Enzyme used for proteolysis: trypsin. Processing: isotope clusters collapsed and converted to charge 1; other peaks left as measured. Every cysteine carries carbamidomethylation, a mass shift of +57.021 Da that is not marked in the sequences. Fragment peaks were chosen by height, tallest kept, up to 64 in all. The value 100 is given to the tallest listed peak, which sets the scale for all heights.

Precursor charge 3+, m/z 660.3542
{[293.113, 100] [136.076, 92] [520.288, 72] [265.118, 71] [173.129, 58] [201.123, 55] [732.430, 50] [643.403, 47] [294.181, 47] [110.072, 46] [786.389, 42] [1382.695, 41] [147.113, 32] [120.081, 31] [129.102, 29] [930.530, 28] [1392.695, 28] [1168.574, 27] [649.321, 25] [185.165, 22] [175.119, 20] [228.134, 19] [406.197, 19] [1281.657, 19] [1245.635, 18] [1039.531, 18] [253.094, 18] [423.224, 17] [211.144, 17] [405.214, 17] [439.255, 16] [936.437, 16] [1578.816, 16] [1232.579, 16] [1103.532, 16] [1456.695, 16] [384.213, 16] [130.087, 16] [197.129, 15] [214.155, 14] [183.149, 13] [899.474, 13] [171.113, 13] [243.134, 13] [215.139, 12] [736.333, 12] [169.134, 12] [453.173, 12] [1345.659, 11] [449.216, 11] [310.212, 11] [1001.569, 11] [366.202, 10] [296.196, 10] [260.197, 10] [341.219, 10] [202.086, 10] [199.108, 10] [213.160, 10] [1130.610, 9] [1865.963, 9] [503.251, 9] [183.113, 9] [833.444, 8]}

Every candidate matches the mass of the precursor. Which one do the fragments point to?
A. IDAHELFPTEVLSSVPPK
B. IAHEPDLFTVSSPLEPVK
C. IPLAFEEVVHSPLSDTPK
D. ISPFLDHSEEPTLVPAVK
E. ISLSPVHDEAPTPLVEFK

The answer is E, ISLSPVHDEAPTPLVEFK. The number of matched b and y ions is 4 for A, 3 for B, 4 for C, 3 for D and 12 for E.

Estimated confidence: 99%
Ions assigned:
110.072 → H immonium
120.081 → F immonium
129.102 → y1-H2O+
130.087 → y1-NH3+
147.113 → y1+
173.129 → a2+
183.113 → b2-H2O+
201.123 → b2+
294.181 → y2+
296.196 → b3-H2O+
310.212 → internal PLV
405.214 → y3-H2O+
406.197 → y3-NH3+
423.224 → y3+
439.255 → internal PLVE
449.216 → internal PVHD
453.173 → internal HDEA
732.430 → y6+
930.530 → y8+
1001.569 → y9+
1130.610 → y10+
1245.635 → y11+
1382.695 → y12+
1578.816 → y14+
1865.963 → y17+